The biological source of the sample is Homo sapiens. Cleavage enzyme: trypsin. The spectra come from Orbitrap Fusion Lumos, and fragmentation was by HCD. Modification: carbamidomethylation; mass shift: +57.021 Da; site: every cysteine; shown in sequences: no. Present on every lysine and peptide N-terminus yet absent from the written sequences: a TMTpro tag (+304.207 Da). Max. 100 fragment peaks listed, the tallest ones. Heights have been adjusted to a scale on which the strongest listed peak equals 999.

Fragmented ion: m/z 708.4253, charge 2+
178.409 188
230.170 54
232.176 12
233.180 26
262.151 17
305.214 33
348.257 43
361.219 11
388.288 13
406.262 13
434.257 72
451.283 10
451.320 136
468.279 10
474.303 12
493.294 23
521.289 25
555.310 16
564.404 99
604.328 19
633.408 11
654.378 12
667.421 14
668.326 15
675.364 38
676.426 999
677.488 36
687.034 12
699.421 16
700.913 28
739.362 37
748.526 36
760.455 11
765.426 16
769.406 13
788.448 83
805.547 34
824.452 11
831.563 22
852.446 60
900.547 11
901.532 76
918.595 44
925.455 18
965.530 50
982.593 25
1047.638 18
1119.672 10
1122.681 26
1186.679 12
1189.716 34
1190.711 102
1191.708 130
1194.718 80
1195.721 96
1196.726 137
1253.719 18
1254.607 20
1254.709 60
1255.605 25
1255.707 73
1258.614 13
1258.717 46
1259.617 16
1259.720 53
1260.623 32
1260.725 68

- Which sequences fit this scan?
  1) ESM[+15.9949]AIIK: 99%

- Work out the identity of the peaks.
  {"cleaved tag": 305.214, "a1": 406.262, "b1": 434.257, "y1": 451.320, "a2": 493.294, "b2": 521.289, "y2": 564.404, "b3-CH4SO": 604.328, "b3": 668.326, "b4-CH4SO": 675.364, "precursor-CH4SO 2+": 676.426, "y3": 677.488, "precursor-H2O 2+": 699.421, "b4": 739.362, "y4": 748.526, "b5-CH4SO": 788.448, "a5": 824.452, "y5-CH4SO": 831.563, "b5": 852.446, "b6-CH4SO": 901.532, "y6-CH4SO": 918.595, "b6": 965.530, "y6": 982.593}

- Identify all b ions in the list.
  b1, b2, b3, b4, b5 and b6.

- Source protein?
  Ras-related GTP-binding protein C (RRAGC, Q9HB90), residues 313 to 319.